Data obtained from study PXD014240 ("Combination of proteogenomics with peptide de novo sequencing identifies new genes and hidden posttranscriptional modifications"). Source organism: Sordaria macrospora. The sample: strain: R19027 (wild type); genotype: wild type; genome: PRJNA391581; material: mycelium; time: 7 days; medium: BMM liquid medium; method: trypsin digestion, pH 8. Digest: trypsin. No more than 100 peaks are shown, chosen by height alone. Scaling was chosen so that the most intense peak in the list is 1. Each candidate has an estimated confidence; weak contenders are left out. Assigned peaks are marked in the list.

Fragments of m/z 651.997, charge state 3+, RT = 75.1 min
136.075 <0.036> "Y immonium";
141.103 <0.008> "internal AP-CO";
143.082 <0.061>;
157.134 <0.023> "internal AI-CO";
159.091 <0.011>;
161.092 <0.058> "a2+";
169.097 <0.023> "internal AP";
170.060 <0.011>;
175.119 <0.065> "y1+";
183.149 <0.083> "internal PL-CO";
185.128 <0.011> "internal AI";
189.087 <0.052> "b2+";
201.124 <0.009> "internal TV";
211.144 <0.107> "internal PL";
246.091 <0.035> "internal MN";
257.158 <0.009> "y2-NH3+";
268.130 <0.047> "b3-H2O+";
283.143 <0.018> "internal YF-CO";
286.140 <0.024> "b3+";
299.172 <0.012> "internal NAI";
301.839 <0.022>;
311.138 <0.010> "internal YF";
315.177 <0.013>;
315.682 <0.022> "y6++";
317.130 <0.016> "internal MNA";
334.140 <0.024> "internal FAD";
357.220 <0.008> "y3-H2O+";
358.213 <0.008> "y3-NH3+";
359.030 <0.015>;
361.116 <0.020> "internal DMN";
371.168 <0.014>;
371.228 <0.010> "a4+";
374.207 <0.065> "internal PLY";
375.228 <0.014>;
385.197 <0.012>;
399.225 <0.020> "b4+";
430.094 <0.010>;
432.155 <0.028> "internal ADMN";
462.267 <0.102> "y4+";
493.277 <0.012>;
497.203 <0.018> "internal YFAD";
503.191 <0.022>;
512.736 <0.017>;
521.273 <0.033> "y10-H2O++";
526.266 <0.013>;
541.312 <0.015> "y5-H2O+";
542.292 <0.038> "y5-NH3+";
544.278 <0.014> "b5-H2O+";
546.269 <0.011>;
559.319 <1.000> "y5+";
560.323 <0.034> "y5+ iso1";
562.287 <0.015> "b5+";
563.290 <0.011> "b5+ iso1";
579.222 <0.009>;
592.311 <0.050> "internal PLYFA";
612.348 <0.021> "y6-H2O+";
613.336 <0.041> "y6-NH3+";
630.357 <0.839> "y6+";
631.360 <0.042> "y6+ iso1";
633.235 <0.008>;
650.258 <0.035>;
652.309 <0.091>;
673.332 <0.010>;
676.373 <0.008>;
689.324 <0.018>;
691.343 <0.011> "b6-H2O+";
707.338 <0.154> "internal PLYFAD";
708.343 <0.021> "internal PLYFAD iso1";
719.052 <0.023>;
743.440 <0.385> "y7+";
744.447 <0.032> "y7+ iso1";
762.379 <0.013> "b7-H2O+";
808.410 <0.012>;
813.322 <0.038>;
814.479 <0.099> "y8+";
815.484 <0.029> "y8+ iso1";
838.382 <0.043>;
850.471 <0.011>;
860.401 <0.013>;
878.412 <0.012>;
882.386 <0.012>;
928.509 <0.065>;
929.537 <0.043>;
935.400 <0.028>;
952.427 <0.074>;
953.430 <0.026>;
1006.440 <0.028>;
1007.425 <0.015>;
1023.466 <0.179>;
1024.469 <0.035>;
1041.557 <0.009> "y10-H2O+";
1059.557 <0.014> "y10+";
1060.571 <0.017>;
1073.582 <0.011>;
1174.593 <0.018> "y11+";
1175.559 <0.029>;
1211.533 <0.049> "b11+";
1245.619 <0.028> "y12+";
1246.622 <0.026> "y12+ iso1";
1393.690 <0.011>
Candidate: STPLYFADMNAIAPSTVR
Estimated confidence: 99%
Modified residues: none
Molecular formula: C87H136N22O27S
Intensity explained: 78%
From protein: 6-phosphogluconate dehydrogenase C-terminal domain-like protein (SMACR_00365, A0A8S8ZJG6)
Order not fixed by the main ion series: S1-T2, M9-N10, S15-V17